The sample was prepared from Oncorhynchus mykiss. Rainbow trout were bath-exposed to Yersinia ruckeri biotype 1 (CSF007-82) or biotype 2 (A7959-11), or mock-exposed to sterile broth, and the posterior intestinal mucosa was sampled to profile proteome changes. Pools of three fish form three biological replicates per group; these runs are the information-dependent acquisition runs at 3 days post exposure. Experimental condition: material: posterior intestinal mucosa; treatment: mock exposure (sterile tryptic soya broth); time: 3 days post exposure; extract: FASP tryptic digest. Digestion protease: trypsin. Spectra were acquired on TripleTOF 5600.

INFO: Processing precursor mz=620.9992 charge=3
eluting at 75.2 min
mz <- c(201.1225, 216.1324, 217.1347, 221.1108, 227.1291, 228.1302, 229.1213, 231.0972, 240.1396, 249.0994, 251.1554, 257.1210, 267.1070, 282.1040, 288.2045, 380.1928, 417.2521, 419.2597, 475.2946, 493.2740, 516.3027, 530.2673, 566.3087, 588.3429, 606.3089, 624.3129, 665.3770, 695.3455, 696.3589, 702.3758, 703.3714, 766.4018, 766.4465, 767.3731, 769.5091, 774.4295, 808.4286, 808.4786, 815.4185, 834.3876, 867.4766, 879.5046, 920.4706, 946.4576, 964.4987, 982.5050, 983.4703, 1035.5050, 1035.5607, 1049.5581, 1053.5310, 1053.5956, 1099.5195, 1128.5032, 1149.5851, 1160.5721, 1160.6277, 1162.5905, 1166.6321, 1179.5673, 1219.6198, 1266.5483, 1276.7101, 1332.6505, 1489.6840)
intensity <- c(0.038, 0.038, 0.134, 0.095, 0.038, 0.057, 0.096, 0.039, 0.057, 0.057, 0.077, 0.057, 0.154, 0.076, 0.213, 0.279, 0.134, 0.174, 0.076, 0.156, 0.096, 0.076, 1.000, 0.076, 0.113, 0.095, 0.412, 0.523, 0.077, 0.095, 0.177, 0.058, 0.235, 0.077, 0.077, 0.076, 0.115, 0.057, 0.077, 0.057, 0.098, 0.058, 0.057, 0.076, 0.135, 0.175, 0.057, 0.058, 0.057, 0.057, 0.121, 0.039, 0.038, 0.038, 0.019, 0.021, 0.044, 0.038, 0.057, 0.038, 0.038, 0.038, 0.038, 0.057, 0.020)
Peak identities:
int(TV)	201.1225
b2-H2O	249.0994
b2	267.1070
y2	288.2045
b3	380.1928
b4	493.2740
y4	566.3087
b5-H2O	606.3089
b5	624.3129
y5	665.3770
b6	695.3455
b7	808.4286
y7	867.4766
y8-H2O	964.4987
y8	982.5050
y9-H2O	1035.5050
y9	1053.5310
y10-NH3	1149.5851
y10	1166.6321
y11-H2O	1219.6198
Matches:
  EHLLMALADTTVFMIR 0.90
Modifications: none; Molecular formula: C83H137N21O23S2; Precursor error: +6.4 ppm; Share of listed intensity explained: 54%; Bonds covered: 11 of 15; Observed mass: 1859.976 Da; Order taken from the database: E1-H2, F13-M14, I15-R16